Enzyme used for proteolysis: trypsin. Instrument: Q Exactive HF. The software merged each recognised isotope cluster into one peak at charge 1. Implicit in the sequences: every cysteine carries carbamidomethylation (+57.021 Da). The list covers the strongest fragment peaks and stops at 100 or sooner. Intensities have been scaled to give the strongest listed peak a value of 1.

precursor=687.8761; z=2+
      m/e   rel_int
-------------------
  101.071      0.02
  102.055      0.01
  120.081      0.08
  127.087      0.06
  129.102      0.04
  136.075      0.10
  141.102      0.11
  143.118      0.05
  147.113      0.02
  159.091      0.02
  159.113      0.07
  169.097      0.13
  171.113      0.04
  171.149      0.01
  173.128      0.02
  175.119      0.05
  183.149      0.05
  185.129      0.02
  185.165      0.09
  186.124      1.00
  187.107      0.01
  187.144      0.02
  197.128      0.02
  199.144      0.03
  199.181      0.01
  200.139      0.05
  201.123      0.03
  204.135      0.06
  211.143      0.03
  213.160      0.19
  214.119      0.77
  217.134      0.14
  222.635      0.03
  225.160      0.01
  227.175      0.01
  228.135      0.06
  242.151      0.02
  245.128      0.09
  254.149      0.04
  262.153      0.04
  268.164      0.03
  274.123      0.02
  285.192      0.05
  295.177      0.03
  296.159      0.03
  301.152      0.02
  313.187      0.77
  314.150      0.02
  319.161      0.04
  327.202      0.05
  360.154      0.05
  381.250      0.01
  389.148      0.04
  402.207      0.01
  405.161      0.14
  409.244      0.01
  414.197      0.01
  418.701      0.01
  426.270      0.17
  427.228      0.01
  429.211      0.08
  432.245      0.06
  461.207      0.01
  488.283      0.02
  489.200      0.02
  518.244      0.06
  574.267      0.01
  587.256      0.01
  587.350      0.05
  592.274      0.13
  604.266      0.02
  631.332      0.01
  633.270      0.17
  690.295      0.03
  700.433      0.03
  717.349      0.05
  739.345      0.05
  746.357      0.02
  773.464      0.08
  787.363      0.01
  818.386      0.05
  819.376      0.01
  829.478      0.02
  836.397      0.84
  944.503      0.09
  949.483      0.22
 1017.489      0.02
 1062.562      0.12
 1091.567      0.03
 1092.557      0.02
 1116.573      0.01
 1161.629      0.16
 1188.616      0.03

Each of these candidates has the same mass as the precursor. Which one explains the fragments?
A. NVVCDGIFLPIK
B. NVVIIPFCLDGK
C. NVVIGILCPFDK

Option B.

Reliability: near certain
Annotated peaks: {"imm(F)": 120.081, "y1-18": 129.102, "y1": 147.113, "int VV-28": 171.149, "int IP-28": 183.149, "int VI-28": 185.165, "a2": 186.124, "y2-17": 187.107, "int VV": 199.144, "int II-28": 199.181, "y2": 204.135, "int IP": 211.143, "int VI": 213.160, "b2": 214.119, "int PF-28": 217.134, "int II": 227.175, "int PF": 245.128, "int CL": 274.123, "a3": 285.192, "b3-18": 295.177, "b3-17": 296.159, "y3-18": 301.152, "b3": 313.187, "y3": 319.161, "int CLD": 389.148, "int PFC": 405.161, "b4-17": 409.244, "y7^2": 418.701, "b4": 426.270, "y4": 432.245, "int IPFC": 518.244, "y5-18": 574.267, "y5": 592.274, "int PFCLD": 633.270, "int PFCLDG": 690.295, "y6": 739.345, "y7-18": 818.386, "y7-17": 819.376, "y7": 836.397, "y8": 949.483, "y9": 1062.562, "y10": 1161.629}